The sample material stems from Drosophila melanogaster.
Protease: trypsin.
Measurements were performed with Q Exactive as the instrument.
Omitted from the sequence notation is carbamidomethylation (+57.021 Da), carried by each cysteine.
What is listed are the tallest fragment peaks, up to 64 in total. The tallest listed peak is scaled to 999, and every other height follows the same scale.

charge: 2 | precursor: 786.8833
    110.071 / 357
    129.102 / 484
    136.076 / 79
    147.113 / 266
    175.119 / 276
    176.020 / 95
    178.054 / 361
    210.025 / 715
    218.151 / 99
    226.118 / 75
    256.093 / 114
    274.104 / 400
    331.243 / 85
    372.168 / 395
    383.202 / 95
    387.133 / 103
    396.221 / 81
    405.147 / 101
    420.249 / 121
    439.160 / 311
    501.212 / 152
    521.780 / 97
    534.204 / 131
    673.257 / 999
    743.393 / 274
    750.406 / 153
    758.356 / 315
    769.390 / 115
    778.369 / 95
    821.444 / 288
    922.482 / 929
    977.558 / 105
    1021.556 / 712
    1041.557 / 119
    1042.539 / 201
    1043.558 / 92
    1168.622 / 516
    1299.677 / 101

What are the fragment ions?
y1 147.113; y2 218.151; y4 420.249; y7 750.406; y8 821.444; y9 922.482; y10 1021.556; y11 1168.622; y12 1299.677; b3 274.104; b4 405.147; y1-H2O 129.102; b3-H2O 256.093; b4-H2O 387.133; b5-H2O 534.204; precursor-NH3^2 778.369

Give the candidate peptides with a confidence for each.
DGTMFVTASKDTTAK
Certainty: 99%
Other possibilities: none close

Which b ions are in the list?
b3 and b4.